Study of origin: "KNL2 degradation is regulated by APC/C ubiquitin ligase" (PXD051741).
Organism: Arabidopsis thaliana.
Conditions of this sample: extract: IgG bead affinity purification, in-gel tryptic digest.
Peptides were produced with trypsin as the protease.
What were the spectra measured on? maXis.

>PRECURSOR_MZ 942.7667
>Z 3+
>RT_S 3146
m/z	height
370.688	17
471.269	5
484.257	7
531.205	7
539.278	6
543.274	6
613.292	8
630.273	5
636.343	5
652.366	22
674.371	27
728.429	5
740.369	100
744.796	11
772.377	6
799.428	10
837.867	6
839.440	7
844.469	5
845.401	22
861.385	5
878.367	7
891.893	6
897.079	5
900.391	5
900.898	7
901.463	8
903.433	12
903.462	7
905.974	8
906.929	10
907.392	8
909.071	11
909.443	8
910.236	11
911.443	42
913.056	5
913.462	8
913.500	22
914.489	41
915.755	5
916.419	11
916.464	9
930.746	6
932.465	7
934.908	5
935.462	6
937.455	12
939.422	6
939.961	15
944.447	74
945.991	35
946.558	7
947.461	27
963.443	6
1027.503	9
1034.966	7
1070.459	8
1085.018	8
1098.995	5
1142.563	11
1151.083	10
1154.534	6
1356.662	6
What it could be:
1. GPVEGVIFTDYGTDM[Oxidation]GSGSTVPGDPAGAR	90%
Mods: oxidation on M15
Molecular formula: C120H184N32O45S
Monoisotopic mass: 2825.2814 Da
Precursor error: -1.1 ppm
Matched intensity: 22%
Bonds covered: 7 of 28
Order not shown by the fragments: G1-V6, T9-G18, S19-T20, P22-D24, P25-R29
Fragment assignments:
m/z 370.69: y8^2+
m/z 471.27: y5
m/z 539.28: b6
m/z 652.37: b7
m/z 740.37: y8
m/z 799.43: b8
m/z 839.44: y9
m/z 1027.50: y11
m/z 1154.53: y13-17